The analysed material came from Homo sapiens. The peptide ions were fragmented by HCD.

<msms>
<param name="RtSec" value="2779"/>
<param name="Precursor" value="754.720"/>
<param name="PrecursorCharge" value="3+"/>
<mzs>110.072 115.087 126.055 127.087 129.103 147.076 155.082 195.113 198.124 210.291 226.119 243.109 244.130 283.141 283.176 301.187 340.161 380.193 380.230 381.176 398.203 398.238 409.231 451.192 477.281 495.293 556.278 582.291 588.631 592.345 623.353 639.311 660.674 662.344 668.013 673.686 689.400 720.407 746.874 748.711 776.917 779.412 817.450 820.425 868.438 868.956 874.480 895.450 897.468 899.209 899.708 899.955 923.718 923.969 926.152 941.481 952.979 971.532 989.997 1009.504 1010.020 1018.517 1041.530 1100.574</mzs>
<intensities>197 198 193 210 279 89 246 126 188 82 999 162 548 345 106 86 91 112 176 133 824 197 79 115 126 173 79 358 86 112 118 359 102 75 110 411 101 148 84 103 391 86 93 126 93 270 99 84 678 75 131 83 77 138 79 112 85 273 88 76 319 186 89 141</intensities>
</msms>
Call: AGNPQGPSPQGGNKPQGPPPPPGK isolated at M+1 (90%)
Modified residues: none
Formula: C98H153N31O31
Monoisotopic mass: 2260.1349 Da
Explained intensity: 39%
Source protein: Basic salivary proline-rich protein 1 (PRB1, P04280)
Location: 33-56
Order not fixed by the main ion series: A1-N3, P9-K14, Q16-G17, P22-K24
Annotation: 129.10 = y1-H2O | 243.11 = b3 | 283.14 = internal PQG | 283.18 = y3-H2O | 301.19 = y3 | 340.16 = b4 | 380.19 = internal PQGP | 380.23 = y4-H2O | 398.24 = y4 | 451.19 = b5-NH3 | 495.29 = y5 | 592.35 = y6 | 673.69 = y21(3+) | 689.40 = y7 | 748.71 = precursor-NH3(3+) | 776.92 = y16(2+) | 820.43 = y17(2+) | 868.96 = y18(2+) | 874.48 = y9 | 897.47 = y19(2+) | 952.98 = y20-NH3(2+) | 971.53 = y10 | 1010.02 = y21(2+)